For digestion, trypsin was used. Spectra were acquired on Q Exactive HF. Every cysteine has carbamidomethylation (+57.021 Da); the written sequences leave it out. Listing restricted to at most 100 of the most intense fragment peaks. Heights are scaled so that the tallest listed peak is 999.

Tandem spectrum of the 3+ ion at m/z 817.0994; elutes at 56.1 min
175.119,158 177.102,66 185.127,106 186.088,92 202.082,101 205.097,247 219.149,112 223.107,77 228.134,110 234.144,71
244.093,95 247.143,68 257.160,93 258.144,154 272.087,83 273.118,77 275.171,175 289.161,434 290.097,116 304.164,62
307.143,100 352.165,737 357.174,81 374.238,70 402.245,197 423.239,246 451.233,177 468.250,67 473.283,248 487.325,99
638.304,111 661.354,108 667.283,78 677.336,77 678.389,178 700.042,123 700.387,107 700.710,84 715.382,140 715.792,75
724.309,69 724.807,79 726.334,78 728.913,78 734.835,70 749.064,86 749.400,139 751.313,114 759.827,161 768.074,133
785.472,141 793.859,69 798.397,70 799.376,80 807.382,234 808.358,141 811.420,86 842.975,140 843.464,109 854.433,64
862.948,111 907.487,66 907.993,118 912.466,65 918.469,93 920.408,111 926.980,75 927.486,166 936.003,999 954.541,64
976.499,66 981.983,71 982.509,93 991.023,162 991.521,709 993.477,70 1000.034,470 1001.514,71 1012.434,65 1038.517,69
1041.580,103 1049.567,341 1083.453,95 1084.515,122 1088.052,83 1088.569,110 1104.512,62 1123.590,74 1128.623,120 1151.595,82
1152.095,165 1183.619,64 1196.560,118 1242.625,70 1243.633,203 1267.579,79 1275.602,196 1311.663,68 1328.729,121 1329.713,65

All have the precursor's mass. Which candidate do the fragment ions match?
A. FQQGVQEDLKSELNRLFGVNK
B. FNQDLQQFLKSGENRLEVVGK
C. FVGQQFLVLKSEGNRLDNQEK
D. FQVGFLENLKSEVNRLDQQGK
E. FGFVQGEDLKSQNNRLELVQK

E = FGFVQGEDLKSQNNRLELVQK. b and y ions matched to peaks: 2 for A, 3 for B, 4 for C, 4 for D and 19 for E.

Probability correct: 99%
Identified fragments: 275.171 -> y2; 374.238 -> y3; 487.325 -> y4; 1328.729 -> y11; 728.913 -> y12 2+; 842.975 -> y14 2+; 907.487 -> y15 2+; 936.003 -> y16 2+; 1000.034 -> y17 2+; 1049.567 -> y18 2+; 700.042 -> y18 3+; 749.064 -> y19 3+; 1151.595 -> y20 2+; 768.074 -> y20 3+; 205.097 -> b2; 352.165 -> b3; 451.233 -> b4; 993.477 -> b9; 981.983 -> b17 2+; 1038.517 -> b18 2+; 1088.052 -> b19 2+; 1152.095 -> b20 2+; 257.160 -> y2-H2O; 258.144 -> y2-NH3; 926.980 -> y16-H2O 2+; 927.486 -> y16-NH3 2+; 991.023 -> y17-H2O 2+; 991.521 -> y17-NH3 2+; 177.102 -> a2; 423.239 -> a4; 811.420 -> p-NH3 3+; 186.088 -> internal QG; 219.149 -> internal FV-CO; 228.134 -> internal VQ; 247.143 -> internal FV; 304.164 -> internal GFV; 749.400 -> y19 3+ isotope; 907.993 -> y15 2+ isotope